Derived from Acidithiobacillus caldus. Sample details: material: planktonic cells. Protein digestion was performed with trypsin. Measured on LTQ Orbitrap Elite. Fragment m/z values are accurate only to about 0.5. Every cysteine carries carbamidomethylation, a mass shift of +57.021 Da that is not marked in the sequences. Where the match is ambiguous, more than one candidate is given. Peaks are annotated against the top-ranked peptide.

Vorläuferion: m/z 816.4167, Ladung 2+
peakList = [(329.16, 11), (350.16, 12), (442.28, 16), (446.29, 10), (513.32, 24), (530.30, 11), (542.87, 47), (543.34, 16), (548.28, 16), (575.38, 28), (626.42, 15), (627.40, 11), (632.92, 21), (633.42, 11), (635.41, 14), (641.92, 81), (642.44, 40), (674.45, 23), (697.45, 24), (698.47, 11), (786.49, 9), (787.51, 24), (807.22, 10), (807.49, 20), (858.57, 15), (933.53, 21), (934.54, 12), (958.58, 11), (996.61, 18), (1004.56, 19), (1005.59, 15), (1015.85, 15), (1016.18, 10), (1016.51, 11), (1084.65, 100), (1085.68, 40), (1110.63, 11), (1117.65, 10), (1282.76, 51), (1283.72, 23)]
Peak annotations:
350.16: b3
446.29: y4
530.30: b5-H2O
542.87: y10²⁺
548.28: b5
575.38: y5
632.92: y12-H2O²⁺
641.92: y12²⁺
674.45: y6
697.45: y13-H2O²⁺
787.51: y7
807.49: precursor-H2O²⁺
858.57: y8
958.58: b9
1084.65: y10
1085.68: y10 M+1
1282.76: y12
1283.72: y12 M+1
Match: YGEPTPEALVESALR 99%
Modified residues: none
Precursor error: -0.9 ppm
Matched intensity: 63%
Bonds covered: 7 of 14
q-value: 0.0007
Source protein: 4-hydroxy-3-methylbut-2-en-1-yl diphosphate synthase (flavodoxin) (ispG, A0A1E7YLC6)
Location: 149-163
Protein's organism: Acidithiobacillus caldus
Order not shown by the fragments: Y1-E3, P4-T5, P6-E7, S12-R15